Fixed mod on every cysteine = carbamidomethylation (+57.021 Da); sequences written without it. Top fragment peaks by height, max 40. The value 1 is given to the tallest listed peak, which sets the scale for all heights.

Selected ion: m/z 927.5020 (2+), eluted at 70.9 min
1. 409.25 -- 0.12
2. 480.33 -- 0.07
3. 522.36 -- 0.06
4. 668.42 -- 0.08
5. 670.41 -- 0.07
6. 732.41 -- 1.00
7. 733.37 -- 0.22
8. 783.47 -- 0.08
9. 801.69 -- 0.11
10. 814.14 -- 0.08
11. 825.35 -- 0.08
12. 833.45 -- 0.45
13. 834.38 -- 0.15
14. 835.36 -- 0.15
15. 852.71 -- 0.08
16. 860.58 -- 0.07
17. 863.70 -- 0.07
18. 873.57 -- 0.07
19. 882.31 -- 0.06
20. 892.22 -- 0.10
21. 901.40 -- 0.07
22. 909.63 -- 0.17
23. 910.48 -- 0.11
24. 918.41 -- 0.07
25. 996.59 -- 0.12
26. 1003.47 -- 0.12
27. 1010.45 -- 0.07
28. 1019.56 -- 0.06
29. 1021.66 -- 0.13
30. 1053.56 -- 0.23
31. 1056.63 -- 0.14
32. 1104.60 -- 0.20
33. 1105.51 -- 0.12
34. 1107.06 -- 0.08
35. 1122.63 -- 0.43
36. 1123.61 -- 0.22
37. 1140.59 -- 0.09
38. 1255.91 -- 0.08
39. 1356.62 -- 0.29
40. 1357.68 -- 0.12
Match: AIISLTDSGYTPLIM[Oxidation]SR
Confidence in the match: firm
Molecular formula: C81H136N20O27S; Calculated monoisotopic mass: 1852.9605 Da; Mass error: +15.6 ppm; Cleavages seen: 9 of 16
Identified fragments:
1. 409.25 -- 0.12 y3+
2. 480.33 -- 0.07 b5-H2O+
3. 522.36 -- 0.06 y4+
4. 668.42 -- 0.08 unassigned
5. 670.41 -- 0.07 unassigned
6. 732.41 -- 1.00 y6+
7. 733.37 -- 0.22 y6+ isotope
8. 783.47 -- 0.08 b8-H2O+
9. 801.69 -- 0.11 unassigned
10. 814.14 -- 0.08 unassigned
11. 825.35 -- 0.08 unassigned
12. 833.45 -- 0.45 y7+
13. 834.38 -- 0.15 y7+ isotope
14. 835.36 -- 0.15 unassigned
15. 852.71 -- 0.08 unassigned
16. 860.58 -- 0.07 unassigned
17. 863.70 -- 0.07 unassigned
18. 873.57 -- 0.07 unassigned
19. 882.31 -- 0.06 unassigned
20. 892.22 -- 0.10 y16++
21. 901.40 -- 0.07 unassigned
22. 909.63 -- 0.17 unassigned
23. 910.48 -- 0.11 unassigned
24. 918.41 -- 0.07 unassigned
25. 996.59 -- 0.12 y8+
26. 1003.47 -- 0.12 b10-H2O+
27. 1010.45 -- 0.07 unassigned
28. 1019.56 -- 0.06 unassigned
29. 1021.66 -- 0.13 b10+
30. 1053.56 -- 0.23 y9+
31. 1056.63 -- 0.14 unassigned
32. 1104.60 -- 0.20 b11-H2O+
33. 1105.51 -- 0.12 b11-H2O+ isotope
34. 1107.06 -- 0.08 unassigned
35. 1122.63 -- 0.43 b11+
36. 1123.61 -- 0.22 unassigned
37. 1140.59 -- 0.09 y10+
38. 1255.91 -- 0.08 unassigned
39. 1356.62 -- 0.29 y12+
40. 1357.68 -- 0.12 y12+ isotope

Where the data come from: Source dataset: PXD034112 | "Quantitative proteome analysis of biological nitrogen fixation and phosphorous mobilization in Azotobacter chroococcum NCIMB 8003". The sample: organism: Azotobacter chroococcum; strain: NCIMB 8003; material: cells. Protease: trypsin. MS2 spectra: CID, acquired on Orbitrap Fusion. Fragment masses are of low resolution, good to about 0.5 m/z.